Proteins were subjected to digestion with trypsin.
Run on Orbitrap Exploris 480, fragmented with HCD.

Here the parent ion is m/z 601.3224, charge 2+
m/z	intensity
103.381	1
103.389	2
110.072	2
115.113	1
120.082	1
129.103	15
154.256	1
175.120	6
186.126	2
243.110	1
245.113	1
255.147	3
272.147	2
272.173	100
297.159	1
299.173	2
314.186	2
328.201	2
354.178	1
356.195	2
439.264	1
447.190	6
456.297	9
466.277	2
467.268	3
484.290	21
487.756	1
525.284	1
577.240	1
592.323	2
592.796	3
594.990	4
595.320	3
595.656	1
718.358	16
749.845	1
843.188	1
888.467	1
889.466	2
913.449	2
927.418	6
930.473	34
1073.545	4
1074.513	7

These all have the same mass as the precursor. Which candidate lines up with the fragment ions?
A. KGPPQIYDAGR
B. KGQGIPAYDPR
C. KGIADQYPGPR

Answer: B
The b and y ions that match come to 3 for A, 9 for B and 5 for C.

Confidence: almost certain, 99%
Annotation: 175.120 (y1); 272.173 (y2); 718.358 (y6); 888.467 (y8); 1073.545 (y10); 186.126 (b2); 314.186 (b3); 484.290 (b5); 930.473 (b9); 255.147 (y2-NH3); 297.159 (b3-NH3); 354.178 (b4-NH3); 466.277 (b5-H2O); 467.268 (b5-NH3); 913.449 (b9-NH3); 456.297 (a5); 592.323 (precursor-H2O^2); 243.110 (GQG internal); 299.173 (QGI internal); 356.195 (GQGI internal); 447.190 (PAYD internal)